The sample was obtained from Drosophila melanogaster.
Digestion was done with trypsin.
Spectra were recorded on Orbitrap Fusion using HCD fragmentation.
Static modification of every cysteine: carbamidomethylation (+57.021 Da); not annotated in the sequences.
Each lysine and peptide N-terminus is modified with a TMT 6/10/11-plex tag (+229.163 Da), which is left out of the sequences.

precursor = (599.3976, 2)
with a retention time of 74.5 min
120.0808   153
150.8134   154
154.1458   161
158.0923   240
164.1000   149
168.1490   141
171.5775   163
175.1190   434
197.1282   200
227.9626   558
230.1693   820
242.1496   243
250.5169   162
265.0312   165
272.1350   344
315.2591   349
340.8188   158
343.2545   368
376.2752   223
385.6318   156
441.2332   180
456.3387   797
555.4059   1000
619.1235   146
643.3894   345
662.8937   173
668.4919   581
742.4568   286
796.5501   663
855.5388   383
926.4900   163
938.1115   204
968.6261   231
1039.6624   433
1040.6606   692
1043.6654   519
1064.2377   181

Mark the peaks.
175.1190 y1, 643.3894 y5, 742.4568 y6, 855.5388 y7, 343.2545 b1, 456.3387 b2, 555.4059 b3, 668.4919 b4, 796.5501 b5, 158.0923 y1-NH3, 272.1350 y2-NH3, 315.2591 a1, 242.1496 internal IQ, 230.1693 whole tag

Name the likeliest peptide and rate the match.
LLVIQLNR [very high, 99%]

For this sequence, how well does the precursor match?
Calculation gives m/z 599.3977, hence an error of -0.1 ppm.